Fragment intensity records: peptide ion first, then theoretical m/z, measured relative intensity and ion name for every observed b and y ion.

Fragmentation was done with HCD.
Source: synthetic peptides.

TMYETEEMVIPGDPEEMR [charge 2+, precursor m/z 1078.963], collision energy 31
(175.119,4.0) y1
(233.095,6.0) b2
(306.159,6.0) y2
(396.159,4.0) b3
(435.202,5.0) y3
(525.201,4.0) b4
(626.249,3.0) b5
(661.297,100.0) y5
(755.292,3.0) b6
(833.346,3.0) y7
(884.334,9.0) b7
(930.399,99.0) y8
(1015.375,5.0) b8
(1043.483,31.0) y9
(1114.443,4.0) b9
(1142.551,13.0) y10
(1273.592,13.0) y11
(1402.634,5.0) y12
(1531.677,4.0) y13
(1632.724,4.0) y14

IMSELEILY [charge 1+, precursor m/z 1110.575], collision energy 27
(245.132,5.0) b2
(295.165,4.0) y2
(332.164,3.0) b3
(408.249,1.0) y3
(461.206,31.0) b4
(574.291,21.0) b5
(703.333,100.0) b6
(816.417,53.0) b7
(929.501,8.0) b8

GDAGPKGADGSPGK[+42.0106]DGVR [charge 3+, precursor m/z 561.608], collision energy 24
(175.119,1.0) y1
(244.093,1.0) b3
(301.114,1.0) b4
(331.209,3.0) y3
(385.177,1.0) b9 2+
(385.711,100.0) y7 2+
(413.688,2.0) b10 2+
(429.227,3.0) y8 2+
(446.236,6.0) y4
(457.204,6.0) b11 2+
(526.262,2.0) b6
(616.341,3.0) y5
(654.321,2.0) b8
(673.363,10.0) y6
(691.855,1.0) y14 2+
(720.365,2.0) y15 2+
(755.884,2.0) y16 2+
(769.348,2.0) b9
(770.416,31.0) y7
(826.369,8.0) b10
(913.401,26.0) b11

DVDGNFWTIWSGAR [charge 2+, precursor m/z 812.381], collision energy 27
(175.119,5.0) y1
(215.103,17.0) b2
(246.156,2.0) y2
(303.178,13.0) y3
(330.130,8.0) b3
(387.151,3.0) b4
(390.210,30.0) y4
(501.194,10.0) b5
(576.289,69.0) y5
(648.262,24.0) b6
(689.373,35.0) y6
(790.421,83.0) y7
(834.342,6.0) b7
(935.389,3.0) b8
(976.500,100.0) y8
(1048.473,2.0) b9
(1123.568,44.0) y9
(1237.611,11.0) y10
(1294.633,14.0) y11
(1409.660,20.0) y12

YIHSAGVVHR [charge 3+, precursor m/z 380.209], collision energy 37
(156.593,19.0) y2 2+
(175.119,100.0) y1
(206.127,12.0) y3 2+
(255.661,1.0) y4 2+
(284.172,3.0) y5 2+
(312.178,75.0) y2
(319.690,1.0) y6 2+
(411.246,65.0) y3
(414.214,20.0) b3
(431.736,4.0) y8 2+
(501.246,5.0) b4
(510.315,7.0) y4
(567.336,26.0) y5
(572.283,2.0) b5
(629.304,11.0) b6
(638.373,23.0) y6
(725.405,45.0) y7

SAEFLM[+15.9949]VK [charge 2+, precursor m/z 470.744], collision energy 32
(147.113,24.1) y1
(159.076,100.0) b2
(246.181,24.1) y2
(253.654,3.7) y4 2+
(288.119,20.4) b3
(327.188,3.7) y5 2+
(393.217,42.6) y3
(427.228,1.9) y7 2+
(506.301,44.4) y4
(653.369,55.6) y5
(782.412,50.0) y6
(853.449,5.6) y7

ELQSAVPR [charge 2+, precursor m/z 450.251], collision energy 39
(175.119,33.0) y1
(243.134,3.0) b2
(272.172,92.0) y2
(371.193,1.0) b3
(371.240,22.0) y3
(442.277,37.0) y4
(529.309,100.0) y5
(657.368,44.0) y6

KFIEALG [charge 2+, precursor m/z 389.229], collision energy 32
(189.123,33.0) y2
(276.171,12.0) b2
(389.203,3.0) y4
(389.255,28.0) b3
(518.297,31.0) b4
(589.334,100.0) b5
(702.419,5.0) b6

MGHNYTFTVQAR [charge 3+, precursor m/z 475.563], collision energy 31
(175.119,28.0) y1
(237.145,2.0) y4 2+
(246.156,17.0) y2
(326.128,9.0) b3
(352.645,5.0) b6 2+
(374.215,75.0) y3
(440.171,13.0) b4
(473.283,74.0) y4
(476.703,2.0) b8 2+
(574.331,100.0) y5
(603.234,14.0) b5
(704.282,18.0) b6
(721.399,37.0) y6
(822.447,2.0) y7
(851.350,14.0) b7
(952.398,3.0) b8

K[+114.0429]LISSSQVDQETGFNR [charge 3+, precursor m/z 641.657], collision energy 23
(175.119,3.0) y1
(289.162,12.0) y2
(297.653,4.0) y5 2+
(356.229,15.0) b2
(365.708,2.0) b6 2+
(426.204,13.0) y7 2+
(429.738,20.0) b7 2+
(436.230,12.0) y3
(469.313,35.0) b3
(479.272,18.0) b8 2+
(483.717,13.0) y8 2+
(493.252,52.0) y4
(533.252,12.0) y9 2+
(536.785,18.0) b9 2+
(556.345,11.0) b4
(594.299,100.0) y5
(600.815,18.0) b10 2+
(640.797,4.0) y11 2+
(643.377,13.0) b5
(665.336,25.0) b11 2+
(684.313,3.0) y12 2+
(715.860,9.0) b12 2+
(723.342,63.0) y6
(727.829,6.0) y13 2+
(730.409,13.0) b6
(817.905,3.0) b14 2+
(851.401,41.0) y7
(858.468,82.0) b7
(957.536,37.0) b8
(966.428,91.0) y8
(1065.496,19.0) y9
(1072.563,18.0) b9
(1200.622,5.0) b10

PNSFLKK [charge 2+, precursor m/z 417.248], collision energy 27
(147.113,61.0) y1
(212.103,42.0) b2
(275.208,18.0) y2
(299.135,15.0) b3
(368.721,2.0) y6 2+
(388.292,9.0) y3
(446.203,24.0) b4
(535.360,9.0) y4
(559.287,14.0) b5
(622.392,63.0) y5
(687.382,13.0) b6
(736.435,100.0) y6

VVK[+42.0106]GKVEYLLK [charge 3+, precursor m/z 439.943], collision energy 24
(147.113,10.0) y1
(199.144,9.0) b2
(260.197,4.0) y2
(369.250,2.0) b3
(475.289,10.0) y8 2+
(536.344,5.0) y4
(554.366,2.0) b5
(560.342,100.0) y9 2+
(609.876,55.0) y10 2+
(665.387,3.0) y5
(764.455,3.0) y6
(949.572,4.0) y8

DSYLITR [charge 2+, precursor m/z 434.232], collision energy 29
(175.119,16.0) y1
(203.066,12.0) b2
(251.671,2.0) y4 2+
(276.167,21.0) y2
(333.203,2.0) y5 2+
(366.130,8.0) b3
(389.251,83.0) y3
(479.214,2.0) b4
(502.335,100.0) y4
(665.398,53.0) y5
(752.430,2.0) y6

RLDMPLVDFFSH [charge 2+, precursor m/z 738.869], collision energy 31
(156.077,100.0) y1
(243.109,49.0) y2
(390.177,10.0) y3
(413.236,2.0) b7 2+
(470.750,6.0) b8 2+
(516.260,57.0) b4
(537.246,13.0) y4
(544.284,2.0) b9 2+
(613.313,1.0) b5
(652.273,8.0) y5
(661.334,1.0) b11 2+
(726.397,7.0) b6
(751.341,4.0) y6
(825.465,9.0) b7
(940.492,31.0) b8
(961.478,15.0) y8
(1087.560,10.0) b9
(1234.629,16.0) b10
(1321.661,16.0) b11